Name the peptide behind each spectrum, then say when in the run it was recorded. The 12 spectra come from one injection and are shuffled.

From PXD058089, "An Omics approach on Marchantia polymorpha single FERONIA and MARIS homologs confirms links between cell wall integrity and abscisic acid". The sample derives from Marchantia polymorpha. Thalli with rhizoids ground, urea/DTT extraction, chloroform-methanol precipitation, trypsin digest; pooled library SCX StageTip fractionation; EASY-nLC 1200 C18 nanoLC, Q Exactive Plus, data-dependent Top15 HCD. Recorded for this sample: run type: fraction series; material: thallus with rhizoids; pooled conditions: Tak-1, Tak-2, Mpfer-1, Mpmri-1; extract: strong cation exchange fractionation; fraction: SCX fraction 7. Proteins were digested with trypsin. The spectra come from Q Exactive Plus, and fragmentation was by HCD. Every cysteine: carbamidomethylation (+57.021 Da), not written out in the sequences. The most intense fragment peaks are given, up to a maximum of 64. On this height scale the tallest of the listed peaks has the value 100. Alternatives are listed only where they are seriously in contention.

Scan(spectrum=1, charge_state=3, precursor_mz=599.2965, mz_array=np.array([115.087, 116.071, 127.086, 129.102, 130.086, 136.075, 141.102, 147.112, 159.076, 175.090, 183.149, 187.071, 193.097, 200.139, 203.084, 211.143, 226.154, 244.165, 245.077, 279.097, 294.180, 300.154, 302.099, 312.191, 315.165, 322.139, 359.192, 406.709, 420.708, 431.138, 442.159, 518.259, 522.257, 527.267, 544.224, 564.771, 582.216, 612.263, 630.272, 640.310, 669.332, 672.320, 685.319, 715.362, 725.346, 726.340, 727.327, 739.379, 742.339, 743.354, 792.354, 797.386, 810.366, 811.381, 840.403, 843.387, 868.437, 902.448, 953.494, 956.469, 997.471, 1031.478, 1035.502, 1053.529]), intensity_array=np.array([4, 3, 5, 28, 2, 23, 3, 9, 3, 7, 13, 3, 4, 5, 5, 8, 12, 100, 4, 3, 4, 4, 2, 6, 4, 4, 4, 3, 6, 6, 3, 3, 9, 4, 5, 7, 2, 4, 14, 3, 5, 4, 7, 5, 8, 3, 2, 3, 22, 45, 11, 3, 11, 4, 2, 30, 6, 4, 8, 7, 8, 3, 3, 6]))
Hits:
  AKDEGELPLTGYYDPK | very high, 99%
Interpreted peaks: 129.102: y1-H2O, 130.086: y1-NH3, 136.075: imm. Y, 147.112: y1, 159.076: internal TG, 183.149: internal LP-CO, 187.071: internal EG, 200.139: b2, 211.143: internal LP, 226.154: y2-H2O, 244.165: y2, 245.077: internal DE, 279.097: internal YD, 294.180: internal PLT-H2O, 300.154: internal GEL, 302.099: internal DEG, 312.191: internal PLT, 315.165: b3, 322.139: internal TGY, 359.192: y3, 420.708: b8^2, 431.138: internal DEGE, 442.159: internal YYD, 518.259: y9-H2O^2, 522.257: y4, 527.267: y9^2, 612.263: b6-H2O, 630.272: b6, 685.319: y5, 715.362: a7, 725.346: b7-H2O, 742.339: y6, 743.354: b7, 840.403: b8, 843.387: y7, 953.494: b9, 956.469: y8, 1053.529: y9
tR = 68.6 min

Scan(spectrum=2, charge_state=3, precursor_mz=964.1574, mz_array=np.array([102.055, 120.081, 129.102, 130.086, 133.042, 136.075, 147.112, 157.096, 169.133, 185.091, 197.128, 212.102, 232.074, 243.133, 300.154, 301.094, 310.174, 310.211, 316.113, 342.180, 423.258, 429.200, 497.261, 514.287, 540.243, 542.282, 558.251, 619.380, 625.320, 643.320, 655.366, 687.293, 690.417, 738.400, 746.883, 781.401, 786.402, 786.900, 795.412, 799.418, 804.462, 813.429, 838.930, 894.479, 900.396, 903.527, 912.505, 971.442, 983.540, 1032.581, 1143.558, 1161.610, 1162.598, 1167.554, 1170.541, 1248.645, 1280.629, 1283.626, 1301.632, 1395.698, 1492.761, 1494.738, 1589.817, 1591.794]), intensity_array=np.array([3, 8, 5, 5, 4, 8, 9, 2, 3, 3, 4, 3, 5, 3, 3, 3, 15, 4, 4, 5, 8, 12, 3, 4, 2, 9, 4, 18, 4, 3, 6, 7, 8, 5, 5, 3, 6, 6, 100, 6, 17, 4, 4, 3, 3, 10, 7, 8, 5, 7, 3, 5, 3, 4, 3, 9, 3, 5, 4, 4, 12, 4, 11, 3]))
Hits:
  IGEELLTGVACASPPFSEEVNAPVLYK | very high, 99%
Interpreted peaks: 102.055: imm. E, 120.081: imm. F, 129.102: y1-H2O, 130.086: y1-NH3, 133.042: imm. C(cam), 136.075: imm. Y, 147.112: y1, 157.096: internal GV, 169.133: internal PV-CO, 185.091: internal SP, 197.128: internal PV, 232.074: internal AC, 243.133: internal EL, 300.154: b3, 310.174: y2, 310.211: internal PVL, 316.113: internal GEE, 342.180: internal PPF, 423.258: y3, 429.200: b4, 514.287: a5, 542.282: b5, 558.251: internal PPFSE, 619.380: y5, 655.366: b6, 687.293: internal PPFSEE, 690.417: y6, 738.400: b7-H2O, 746.883: y13^2, 786.402: y14-H2O^2, 786.900: y14-NH3^2, 795.412: y14^2, 804.462: y7, 813.429: b8, 838.930: y15^2, 894.479: b9-H2O, 903.527: y8, 912.505: b9, 983.540: b10, 1032.581: y9, 1143.558: b11, 1161.610: y10, 1248.645: y11, 1283.626: b13-H2O, 1301.632: b13, 1395.698: y12, 1492.761: y13, 1589.817: y14
tR = 93.0 min

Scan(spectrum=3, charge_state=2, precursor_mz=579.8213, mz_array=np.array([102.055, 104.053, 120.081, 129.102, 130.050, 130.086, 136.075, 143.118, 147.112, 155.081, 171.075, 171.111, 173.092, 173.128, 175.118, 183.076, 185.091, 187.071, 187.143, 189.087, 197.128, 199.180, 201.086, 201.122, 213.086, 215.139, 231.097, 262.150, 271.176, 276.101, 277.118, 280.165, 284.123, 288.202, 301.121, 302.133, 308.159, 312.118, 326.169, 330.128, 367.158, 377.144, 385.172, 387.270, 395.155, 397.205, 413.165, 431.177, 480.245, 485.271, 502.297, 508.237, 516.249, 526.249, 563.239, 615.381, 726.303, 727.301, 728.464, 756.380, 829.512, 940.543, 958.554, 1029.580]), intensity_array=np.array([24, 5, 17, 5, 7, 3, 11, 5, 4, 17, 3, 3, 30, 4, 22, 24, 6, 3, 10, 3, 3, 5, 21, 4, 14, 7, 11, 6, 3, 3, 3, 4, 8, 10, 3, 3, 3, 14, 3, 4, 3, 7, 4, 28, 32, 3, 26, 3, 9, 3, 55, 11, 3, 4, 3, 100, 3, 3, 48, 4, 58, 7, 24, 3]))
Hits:
  EAETLLDVLR | very high, 99%
Interpreted peaks: 102.055: a1, 173.092: a2, 175.118: y1, 183.076: b2-H2O, 187.143: internal TL-CO, 197.128: internal TL-H2O, 201.086: b2, 213.086: internal ET-H2O, 215.139: internal TL, 231.097: internal ET, 271.176: y2-NH3, 288.202: y2, 302.133: a3, 312.118: b3-H2O, 330.128: b3, 387.270: y3, 413.165: b4-H2O, 431.177: b4, 485.271: y4-NH3, 502.297: y4, 526.249: b5-H2O, 615.381: y5, 728.464: y6, 829.512: y7, 940.543: y8-H2O, 958.554: y8
tR = 84.7 min

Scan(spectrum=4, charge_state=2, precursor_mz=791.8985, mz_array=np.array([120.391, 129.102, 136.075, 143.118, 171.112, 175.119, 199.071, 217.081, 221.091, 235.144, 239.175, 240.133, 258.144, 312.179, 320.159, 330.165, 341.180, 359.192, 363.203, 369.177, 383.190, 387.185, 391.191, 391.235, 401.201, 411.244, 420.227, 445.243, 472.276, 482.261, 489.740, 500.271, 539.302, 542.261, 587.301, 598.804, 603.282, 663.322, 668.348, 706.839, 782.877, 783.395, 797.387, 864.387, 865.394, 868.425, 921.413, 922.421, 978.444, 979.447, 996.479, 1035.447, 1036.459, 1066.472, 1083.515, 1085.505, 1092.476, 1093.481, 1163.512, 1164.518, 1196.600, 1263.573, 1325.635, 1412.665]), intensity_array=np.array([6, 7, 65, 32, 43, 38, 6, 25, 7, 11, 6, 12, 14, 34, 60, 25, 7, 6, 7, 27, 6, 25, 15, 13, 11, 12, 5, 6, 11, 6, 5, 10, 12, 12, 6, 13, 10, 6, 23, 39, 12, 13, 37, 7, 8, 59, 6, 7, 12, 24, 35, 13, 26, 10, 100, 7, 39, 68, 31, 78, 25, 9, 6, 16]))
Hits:
  AVSELSQAEEQVHR | very high, 99%
Interpreted peaks: 143.118: a2, 171.112: b2, 175.119: y1, 199.071: internal SE-H2O, 217.081: internal SE, 240.133: b3-H2O, 258.144: b3, 312.179: y2, 330.165: internal SEL, 359.192: a4, 369.177: b4-H2O, 387.185: b4, 411.244: y3, 472.276: a5, 482.261: b5-H2O, 489.740: y8-H2O^2, 500.271: b5, 539.302: y4, 542.261: y9^2, 587.301: b6, 598.804: y10^2, 663.322: y11^2, 668.348: y5, 706.839: y12^2, 782.877: parent-H2O^2, 797.387: y6, 868.425: y7, 979.447: y8-NH3, 996.479: y8, 1083.515: y9, 1196.600: y10, 1325.635: y11, 1412.665: y12
Likely also present: VGYVAGGGGGGFGGANER (2+), giving 320.159: b3, 603.282: y6, 864.387: y9, 921.413: y10, 1092.476: y13, 1163.512: y14
tR = 49.5 min

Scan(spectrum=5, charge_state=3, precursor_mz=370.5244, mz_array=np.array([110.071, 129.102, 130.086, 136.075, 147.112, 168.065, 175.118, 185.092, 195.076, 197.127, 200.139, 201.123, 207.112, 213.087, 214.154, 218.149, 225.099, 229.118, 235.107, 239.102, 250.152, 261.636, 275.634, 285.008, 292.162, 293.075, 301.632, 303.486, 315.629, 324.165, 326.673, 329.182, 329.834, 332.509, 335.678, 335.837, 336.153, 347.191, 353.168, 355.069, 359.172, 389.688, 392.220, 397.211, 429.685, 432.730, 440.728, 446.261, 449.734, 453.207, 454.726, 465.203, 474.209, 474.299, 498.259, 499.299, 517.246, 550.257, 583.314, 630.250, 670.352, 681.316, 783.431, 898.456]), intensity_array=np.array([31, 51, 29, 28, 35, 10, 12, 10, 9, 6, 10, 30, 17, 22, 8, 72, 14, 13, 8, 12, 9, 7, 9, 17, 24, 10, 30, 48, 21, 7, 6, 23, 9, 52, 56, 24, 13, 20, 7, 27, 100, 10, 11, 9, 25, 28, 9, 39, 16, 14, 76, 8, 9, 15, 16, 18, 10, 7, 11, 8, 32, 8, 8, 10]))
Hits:
  NPDLSHVEAK | very high, 99%
Interpreted peaks: 110.071: imm. H, 129.102: y1-H2O, 130.086: y1-NH3, 147.112: y1, 195.076: b2-NH3, 200.139: y2-H2O, 201.123: y2-NH3, 218.149: y2, 292.162: y5^2, 324.165: internal SHV, 326.673: y6-H2O^2, 329.182: y3-H2O, 332.509: y9^3, 335.678: y6^2, 347.191: y3, 392.220: y7^2, 440.728: y8-H2O^2, 446.261: y4, 449.734: y8^2, 453.207: internal DLSH, 498.259: y9^2, 550.257: internal PDLSH, 583.314: y5, 670.352: y6, 783.431: y7, 898.456: y8
tR = 27.0 min

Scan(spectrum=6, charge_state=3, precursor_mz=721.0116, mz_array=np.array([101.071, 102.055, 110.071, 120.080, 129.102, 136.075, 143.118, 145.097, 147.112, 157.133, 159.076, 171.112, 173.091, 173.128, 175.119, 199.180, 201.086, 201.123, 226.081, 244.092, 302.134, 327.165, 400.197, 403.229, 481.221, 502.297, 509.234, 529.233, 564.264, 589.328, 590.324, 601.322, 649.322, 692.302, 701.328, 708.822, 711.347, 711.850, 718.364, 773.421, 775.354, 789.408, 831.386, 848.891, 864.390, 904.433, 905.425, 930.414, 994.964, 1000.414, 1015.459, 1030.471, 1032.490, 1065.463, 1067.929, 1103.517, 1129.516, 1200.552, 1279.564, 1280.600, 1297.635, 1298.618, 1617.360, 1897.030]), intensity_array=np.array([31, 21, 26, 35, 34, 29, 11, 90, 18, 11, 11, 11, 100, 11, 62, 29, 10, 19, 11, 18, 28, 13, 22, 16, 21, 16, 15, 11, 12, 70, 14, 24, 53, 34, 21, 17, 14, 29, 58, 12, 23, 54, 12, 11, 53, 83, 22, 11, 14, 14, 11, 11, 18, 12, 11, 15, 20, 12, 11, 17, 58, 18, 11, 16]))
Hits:
  TAEYVHYPPAQDAESVVER | very high, 99%
Interpreted peaks: 101.071: imm. Q, 102.055: imm. E, 110.071: imm. H, 136.075: imm. Y, 145.097: a2, 173.091: b2, 175.119: y1, 201.086: internal AE, 244.092: internal QD, 302.134: b3, 400.197: internal YVH, 403.229: y3, 481.221: b8^2, 502.297: y4, 509.234: internal PPAQD, 564.264: b5, 589.328: y5, 649.322: y12^2, 701.328: b6, 718.364: y6, 789.408: y7, 864.390: b7, 904.433: y8, 994.964: y17^2, 1015.459: y9-NH3, 1032.490: y9, 1103.517: y10, 1129.516: b10, 1280.600: y12-NH3, 1297.635: y12
tR = 66.4 min

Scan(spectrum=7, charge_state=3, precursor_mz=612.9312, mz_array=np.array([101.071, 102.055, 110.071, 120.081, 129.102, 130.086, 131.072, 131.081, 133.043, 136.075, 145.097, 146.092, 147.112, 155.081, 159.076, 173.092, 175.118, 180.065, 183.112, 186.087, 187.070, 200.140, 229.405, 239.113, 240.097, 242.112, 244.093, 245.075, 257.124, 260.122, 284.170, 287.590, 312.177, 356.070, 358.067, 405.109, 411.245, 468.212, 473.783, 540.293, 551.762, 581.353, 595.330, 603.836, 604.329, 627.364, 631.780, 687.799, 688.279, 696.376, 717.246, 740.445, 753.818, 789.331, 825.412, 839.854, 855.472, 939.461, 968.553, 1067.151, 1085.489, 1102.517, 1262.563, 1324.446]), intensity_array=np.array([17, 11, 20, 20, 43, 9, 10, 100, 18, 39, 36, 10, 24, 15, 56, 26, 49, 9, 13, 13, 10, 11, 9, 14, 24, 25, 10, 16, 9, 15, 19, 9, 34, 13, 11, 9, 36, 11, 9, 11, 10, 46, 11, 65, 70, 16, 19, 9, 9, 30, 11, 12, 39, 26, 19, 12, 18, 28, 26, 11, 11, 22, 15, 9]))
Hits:
  SATADECYNEDGLVHR | very high, 99%
Interpreted peaks: 102.055: imm. E, 110.071: imm. H, 131.081: a2, 133.043: imm. C(cam), 136.075: imm. Y, 145.097: internal AT-CO, 155.081: internal AT-H2O, 159.076: b2, 173.092: internal AT, 175.118: y1, 187.070: internal AD, 242.112: b3-H2O, 244.093: internal NE, 245.075: internal DE, 260.122: b3, 312.177: y2, 405.109: internal DEC, 411.245: y3, 551.762: y9^2, 581.353: y5, 631.780: y10^2, 687.799: y11-NH3^2, 696.376: y6, 717.246: b7-H2O, 753.818: y12^2, 789.331: y13^2, 825.412: y7, 839.854: y14^2, 939.461: y8, 1085.489: y9-NH3, 1102.517: y9, 1262.563: y10
tR = 43.5 min

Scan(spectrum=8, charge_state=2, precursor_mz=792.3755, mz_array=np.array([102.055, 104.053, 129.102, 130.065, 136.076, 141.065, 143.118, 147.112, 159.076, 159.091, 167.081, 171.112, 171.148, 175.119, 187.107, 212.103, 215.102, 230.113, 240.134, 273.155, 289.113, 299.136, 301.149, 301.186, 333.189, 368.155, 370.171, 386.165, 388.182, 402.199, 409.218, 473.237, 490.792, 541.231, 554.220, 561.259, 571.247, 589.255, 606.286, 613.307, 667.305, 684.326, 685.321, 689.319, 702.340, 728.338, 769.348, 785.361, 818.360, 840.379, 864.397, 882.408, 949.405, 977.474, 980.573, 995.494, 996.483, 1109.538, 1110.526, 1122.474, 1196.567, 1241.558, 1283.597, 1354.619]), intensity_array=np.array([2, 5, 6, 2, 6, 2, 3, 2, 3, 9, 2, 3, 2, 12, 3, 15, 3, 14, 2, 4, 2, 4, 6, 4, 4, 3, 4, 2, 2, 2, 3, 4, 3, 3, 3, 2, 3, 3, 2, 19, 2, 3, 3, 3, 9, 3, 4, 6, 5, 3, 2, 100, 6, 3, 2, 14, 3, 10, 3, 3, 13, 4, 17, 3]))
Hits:
  ASAASSNLPGDGFSFR | very high, 99%
Interpreted peaks: 141.065: b2-H2O, 159.076: b2, 175.119: y1, 212.103: b3-H2O, 230.113: b3, 273.155: a4, 289.113: internal SSN, 301.149: b4, 370.171: b5-H2O, 388.182: b5, 402.199: internal SSNL, 409.218: y3, 571.247: b7-H2O, 589.255: b7, 613.307: y5, 684.326: b8-H2O, 685.321: b8-NH3, 702.340: b8, 728.338: y6, 785.361: y7, 864.397: y8-H2O, 882.408: y8, 977.474: y9-H2O, 995.494: y9, 1109.538: y10, 1196.567: y11, 1283.597: y12
Likely also present: IGEVHEGTATMDWMEQEQER (3+), giving 171.112: b2, 561.259: y4, 689.319: y5, 818.360: y6, 949.405: y7
tR = 73.0 min

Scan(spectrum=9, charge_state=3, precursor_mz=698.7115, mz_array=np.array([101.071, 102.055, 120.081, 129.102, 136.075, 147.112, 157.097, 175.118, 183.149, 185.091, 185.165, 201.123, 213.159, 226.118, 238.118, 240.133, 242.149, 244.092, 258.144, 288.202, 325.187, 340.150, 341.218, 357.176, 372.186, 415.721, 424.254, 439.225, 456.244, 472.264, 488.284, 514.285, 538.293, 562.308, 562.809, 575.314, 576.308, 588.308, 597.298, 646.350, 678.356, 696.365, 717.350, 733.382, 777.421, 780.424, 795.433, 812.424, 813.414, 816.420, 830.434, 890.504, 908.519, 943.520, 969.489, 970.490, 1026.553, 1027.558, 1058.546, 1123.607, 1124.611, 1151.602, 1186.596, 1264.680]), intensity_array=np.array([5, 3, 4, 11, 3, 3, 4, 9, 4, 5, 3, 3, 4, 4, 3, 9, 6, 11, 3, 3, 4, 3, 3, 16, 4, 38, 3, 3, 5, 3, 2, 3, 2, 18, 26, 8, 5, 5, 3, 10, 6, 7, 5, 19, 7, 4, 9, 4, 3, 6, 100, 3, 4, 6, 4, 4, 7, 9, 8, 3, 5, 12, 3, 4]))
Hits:
  EKNPQVVLQDLPSASALER | very high, 99%
Interpreted peaks: 101.071: imm. Q, 102.055: a1, 157.097: internal PS-CO, 175.118: y1, 185.091: internal PS, 185.165: internal VL-CO, 213.159: internal VL, 226.118: b4-H2O^2, 240.133: b2-H2O, 242.149: internal LQ, 244.092: internal QD, 258.144: b2, 325.187: internal PQV, 341.218: internal VLQ, 357.176: internal LQD, 372.186: b3, 415.721: y8^2, 424.254: internal PQVV, 456.244: internal VLQD, 472.264: y9^2, 488.284: y4, 575.314: y5, 576.308: b10^2, 597.298: b5, 646.350: y6, 678.356: b6-H2O, 696.365: b6, 733.382: y7, 777.421: b7-H2O, 795.433: b7, 812.424: y8-H2O, 813.414: y8-NH3, 830.434: y8, 890.504: b8-H2O, 908.519: b8, 943.520: y9, 1058.546: y10, 1123.607: a10, 1151.602: b10, 1186.596: y11, 1264.680: b11
tR = 78.9 min

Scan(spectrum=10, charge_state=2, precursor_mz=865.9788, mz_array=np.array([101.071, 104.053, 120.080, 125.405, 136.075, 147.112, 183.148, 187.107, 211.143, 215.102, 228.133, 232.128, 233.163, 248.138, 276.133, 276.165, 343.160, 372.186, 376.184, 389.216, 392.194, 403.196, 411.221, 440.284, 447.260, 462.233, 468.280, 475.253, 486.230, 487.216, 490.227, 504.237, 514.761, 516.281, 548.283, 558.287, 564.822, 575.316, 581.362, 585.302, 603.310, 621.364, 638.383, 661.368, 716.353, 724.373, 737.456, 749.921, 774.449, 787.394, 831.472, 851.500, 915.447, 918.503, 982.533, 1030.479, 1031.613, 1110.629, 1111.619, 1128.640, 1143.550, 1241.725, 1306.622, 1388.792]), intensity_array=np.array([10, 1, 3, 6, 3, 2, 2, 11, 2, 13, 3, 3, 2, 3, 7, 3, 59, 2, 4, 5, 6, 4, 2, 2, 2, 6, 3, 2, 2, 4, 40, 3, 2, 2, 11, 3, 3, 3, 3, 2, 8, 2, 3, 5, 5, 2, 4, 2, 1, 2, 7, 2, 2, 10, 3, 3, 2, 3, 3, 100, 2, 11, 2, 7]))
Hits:
  DVQFLPISGLLGVNMK | very high, 99%
Interpreted peaks: 101.071: imm. Q, 104.053: imm. M, 120.080: imm. F, 147.112: y1, 183.148: internal LP-CO, 187.107: a2, 211.143: internal LP, 215.102: b2, 228.133: internal VQ, 248.138: internal QF-CO, 276.133: internal QF, 343.160: b3, 389.216: internal QFL, 392.194: y3, 462.233: a4, 468.280: internal PISGL, 490.227: b4, 548.283: y5, 564.822: y11^2, 575.316: a5, 581.362: internal PISGLL, 585.302: b5-H2O, 603.310: b5, 621.364: y12^2, 661.368: y6, 749.921: y14-H2O^2, 774.449: y7, 831.472: y8, 918.503: y9, 1110.629: y11-H2O, 1111.619: y11-NH3, 1128.640: y11, 1241.725: y12, 1388.792: y13
tR = 98.1 min

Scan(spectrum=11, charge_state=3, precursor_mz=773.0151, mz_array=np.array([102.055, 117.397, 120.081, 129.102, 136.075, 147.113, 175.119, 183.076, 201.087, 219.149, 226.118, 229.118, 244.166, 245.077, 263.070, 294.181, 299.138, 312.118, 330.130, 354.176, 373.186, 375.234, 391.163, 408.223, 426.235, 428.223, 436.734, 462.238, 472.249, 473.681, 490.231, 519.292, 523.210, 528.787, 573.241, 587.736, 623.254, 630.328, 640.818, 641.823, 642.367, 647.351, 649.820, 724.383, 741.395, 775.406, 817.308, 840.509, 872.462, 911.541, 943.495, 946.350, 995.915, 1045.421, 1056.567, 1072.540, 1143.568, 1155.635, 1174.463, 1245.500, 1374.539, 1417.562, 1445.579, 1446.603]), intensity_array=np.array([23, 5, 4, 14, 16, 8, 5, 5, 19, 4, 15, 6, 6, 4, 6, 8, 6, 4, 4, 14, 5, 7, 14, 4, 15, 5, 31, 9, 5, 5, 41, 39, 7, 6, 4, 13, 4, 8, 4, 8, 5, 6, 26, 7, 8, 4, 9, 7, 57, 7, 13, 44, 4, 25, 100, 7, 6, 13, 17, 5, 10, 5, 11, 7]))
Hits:
  RWDDEDEVEAEAPQQPQFK | very high, 99%
Interpreted peaks: 102.055: imm. E, 120.081: imm. F, 129.102: y1-H2O, 147.113: y1, 183.076: internal EA-H2O, 201.087: internal EA, 226.118: internal PQ, 229.118: internal EV, 245.077: internal DE, 294.181: y2, 312.118: internal EAE-H2O, 330.130: internal EAE, 354.176: internal PQQ, 373.186: internal PQF, 428.223: y7-NH3^2, 436.734: y7^2, 472.249: y8^2, 473.681: b7^2, 519.292: y4, 523.210: b8^2, 573.241: b4, 587.736: b9^2, 623.254: b10^2, 630.328: y5-NH3, 647.351: y5, 775.406: y6, 817.308: b6, 872.462: y7, 943.495: y8, 946.350: b7, 1045.421: b8, 1072.540: y9, 1143.568: y10, 1174.463: b9, 1245.500: b10, 1374.539: b11, 1445.579: b12
tR = 67.6 min

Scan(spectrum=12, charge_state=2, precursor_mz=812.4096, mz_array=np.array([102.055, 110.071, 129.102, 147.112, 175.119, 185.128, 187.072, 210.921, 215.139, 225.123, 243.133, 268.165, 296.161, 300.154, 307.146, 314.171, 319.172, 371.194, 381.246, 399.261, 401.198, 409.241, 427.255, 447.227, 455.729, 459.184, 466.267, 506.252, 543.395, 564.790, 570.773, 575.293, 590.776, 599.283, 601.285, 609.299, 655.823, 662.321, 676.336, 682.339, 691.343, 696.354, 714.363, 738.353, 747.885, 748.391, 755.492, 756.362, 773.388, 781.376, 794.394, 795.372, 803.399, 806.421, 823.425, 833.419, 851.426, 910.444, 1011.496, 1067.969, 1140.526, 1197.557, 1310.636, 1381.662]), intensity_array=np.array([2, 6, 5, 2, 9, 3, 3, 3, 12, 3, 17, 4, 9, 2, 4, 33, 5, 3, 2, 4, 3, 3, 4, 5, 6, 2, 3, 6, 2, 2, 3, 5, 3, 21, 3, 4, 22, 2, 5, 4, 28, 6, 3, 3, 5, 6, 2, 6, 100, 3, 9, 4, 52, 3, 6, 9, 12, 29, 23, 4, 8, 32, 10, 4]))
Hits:
  ELALGETHPTQQGSR | very high, 99%
Interpreted peaks: 102.055: a1, 110.071: imm. H, 175.119: y1, 185.128: internal LA, 187.072: internal GE, 215.139: a2, 225.123: b2-H2O, 243.133: b2, 296.161: b3-H2O, 300.154: internal LGE, 314.171: b3, 319.172: y3, 371.194: internal ALGE, 399.261: a4, 409.241: b4-H2O, 427.255: b4, 447.227: y4, 455.729: y8^2, 466.267: b5-H2O, 506.252: y9^2, 570.773: y10^2, 575.293: y5, 599.283: y11^2, 655.823: y12^2, 676.336: y6, 682.339: y13-H2O^2, 691.343: y13^2, 696.354: b7-H2O, 714.363: b7, 747.885: y14^2, 748.391: y14^2 13C, 756.362: y7-NH3, 773.388: y7, 803.399: parent-H2O^2, 823.425: a8, 833.419: b8-H2O, 851.426: b8, 910.444: y8, 1011.496: y9, 1197.557: y11, 1310.636: y12
tR = 34.7 min